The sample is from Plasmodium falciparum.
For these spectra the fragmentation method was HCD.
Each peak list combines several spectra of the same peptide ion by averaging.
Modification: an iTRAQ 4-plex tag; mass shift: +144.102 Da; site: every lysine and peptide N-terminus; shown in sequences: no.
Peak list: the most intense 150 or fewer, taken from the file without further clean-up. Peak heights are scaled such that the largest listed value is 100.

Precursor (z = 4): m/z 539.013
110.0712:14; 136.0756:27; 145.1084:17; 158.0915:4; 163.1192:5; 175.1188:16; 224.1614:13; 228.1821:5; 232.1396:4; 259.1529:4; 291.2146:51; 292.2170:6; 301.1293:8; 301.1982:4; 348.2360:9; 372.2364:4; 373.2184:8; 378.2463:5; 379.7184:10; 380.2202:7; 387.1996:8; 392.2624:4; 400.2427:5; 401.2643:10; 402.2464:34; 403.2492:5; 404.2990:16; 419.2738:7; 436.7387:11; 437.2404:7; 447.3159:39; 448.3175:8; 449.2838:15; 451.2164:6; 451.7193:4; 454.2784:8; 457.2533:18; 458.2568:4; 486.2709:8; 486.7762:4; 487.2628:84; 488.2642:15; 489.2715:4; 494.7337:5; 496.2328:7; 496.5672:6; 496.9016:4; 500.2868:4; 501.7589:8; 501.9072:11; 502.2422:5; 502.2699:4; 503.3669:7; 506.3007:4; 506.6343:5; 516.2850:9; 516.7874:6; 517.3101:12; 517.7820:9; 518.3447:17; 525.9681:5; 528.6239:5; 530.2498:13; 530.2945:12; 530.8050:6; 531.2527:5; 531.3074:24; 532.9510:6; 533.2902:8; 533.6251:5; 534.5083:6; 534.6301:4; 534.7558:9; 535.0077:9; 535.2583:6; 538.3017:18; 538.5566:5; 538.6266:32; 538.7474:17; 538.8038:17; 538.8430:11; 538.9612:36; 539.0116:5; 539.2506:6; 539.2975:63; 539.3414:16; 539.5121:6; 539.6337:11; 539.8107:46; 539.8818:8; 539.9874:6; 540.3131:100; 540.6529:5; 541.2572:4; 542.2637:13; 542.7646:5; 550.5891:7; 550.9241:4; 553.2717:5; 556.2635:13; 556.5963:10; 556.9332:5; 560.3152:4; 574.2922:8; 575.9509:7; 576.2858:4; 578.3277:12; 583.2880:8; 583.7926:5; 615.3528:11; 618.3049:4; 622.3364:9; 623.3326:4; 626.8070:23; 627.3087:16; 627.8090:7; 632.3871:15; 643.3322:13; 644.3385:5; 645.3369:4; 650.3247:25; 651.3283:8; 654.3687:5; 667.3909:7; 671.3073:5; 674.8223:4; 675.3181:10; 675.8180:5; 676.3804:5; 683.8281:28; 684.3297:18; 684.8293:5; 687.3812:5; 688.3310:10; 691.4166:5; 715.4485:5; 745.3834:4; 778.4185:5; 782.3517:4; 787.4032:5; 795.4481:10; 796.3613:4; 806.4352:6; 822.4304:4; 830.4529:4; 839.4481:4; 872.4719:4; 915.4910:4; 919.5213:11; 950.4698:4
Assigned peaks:
ion	m/z
y1 +R	175.1188
y2 +K	447.3159
y2++	224.1614
y4 +ND	676.3804
y5 +Y	839.4481
y6++ +Y	501.7589
y7++ +Y	583.2880
y8++ +S	626.8070
y9++ +N	683.8281
y10+++ +H	501.9072
y11+++ +Y	556.2635
b1 +N	259.1529
b2 +L	372.2364
b3 +D	487.2628
b4 +Y	650.3247
b6++ +HN	451.2164
b7++ +S	494.7337
y1-NH3	158.0915
y9-H2O++	674.8223
y9-NH3++	675.3181
a4	622.3364
precursor-H2O++++	534.5083
precursor-NH3++++	534.7558
precursor++++	539.0116
int. NDK	502.2699
Imm-H	110.0712
Imm-Y	136.0756
whole tag	145.1084
y2 13C	448.3175
b6++ 13C	451.7193
b3 13C	488.2642
b3 13C2	489.2715
y10+++ 13C	502.2422
precursor-NH3++++ 13C	535.0077
precursor-NH3++++ 13C2	535.2583
y11+++ 13C	556.5963
y11+++ 13C2	556.9332
y7++ 13C	583.7926
a4 13C	623.3326
y8++ 13C	627.3087
y8++ 13C2	627.8090
b4 13C	651.3283
y9-NH3++ 13C	675.8180
y9++ 13C	684.3297
y9++ 13C2	684.8293
Top candidate: NLDYHNSYYYNDKR - 99%
Theoretical neutral mass: 2152.0218 Da | Backbone bonds with an ion: 12 of 13 | Order taken from the database: N11-D12